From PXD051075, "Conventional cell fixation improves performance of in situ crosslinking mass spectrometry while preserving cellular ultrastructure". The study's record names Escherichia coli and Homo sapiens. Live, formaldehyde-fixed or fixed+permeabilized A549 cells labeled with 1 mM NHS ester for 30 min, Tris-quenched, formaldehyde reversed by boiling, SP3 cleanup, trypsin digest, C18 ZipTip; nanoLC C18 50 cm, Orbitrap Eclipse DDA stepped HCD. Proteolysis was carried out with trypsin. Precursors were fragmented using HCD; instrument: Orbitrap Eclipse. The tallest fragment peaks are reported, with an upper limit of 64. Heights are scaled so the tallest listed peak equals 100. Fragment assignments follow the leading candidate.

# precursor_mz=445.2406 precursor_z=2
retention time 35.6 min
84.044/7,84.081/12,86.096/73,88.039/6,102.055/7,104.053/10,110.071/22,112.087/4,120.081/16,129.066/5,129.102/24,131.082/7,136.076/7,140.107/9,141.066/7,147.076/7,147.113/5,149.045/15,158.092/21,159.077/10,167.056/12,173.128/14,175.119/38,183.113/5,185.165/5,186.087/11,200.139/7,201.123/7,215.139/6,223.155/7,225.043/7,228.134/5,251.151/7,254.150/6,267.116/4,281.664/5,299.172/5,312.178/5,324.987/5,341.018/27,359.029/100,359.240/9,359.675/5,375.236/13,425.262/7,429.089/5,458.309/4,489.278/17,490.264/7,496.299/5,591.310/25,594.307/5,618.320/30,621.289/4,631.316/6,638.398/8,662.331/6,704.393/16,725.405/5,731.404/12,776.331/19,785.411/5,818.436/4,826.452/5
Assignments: 175.119: y1; 375.236: y3; 489.278: y4; 618.320: y5; 731.404: y6; 818.436: y7; 159.077: b2; 158.092: y1-NH3; 141.066: b2-H2O; 254.150: b3-H2O; 131.082: a2; 84.044: immonium E-H2O; 86.096: immonium L/I; 102.055: immonium E; 112.087: immonium R-NH3
Interpretation: ASLENSLR - fairly high, 90%
Elemental formula: C36H64N12O14; Intensity explained: 33%; Order not shown by the fragments: S6-L7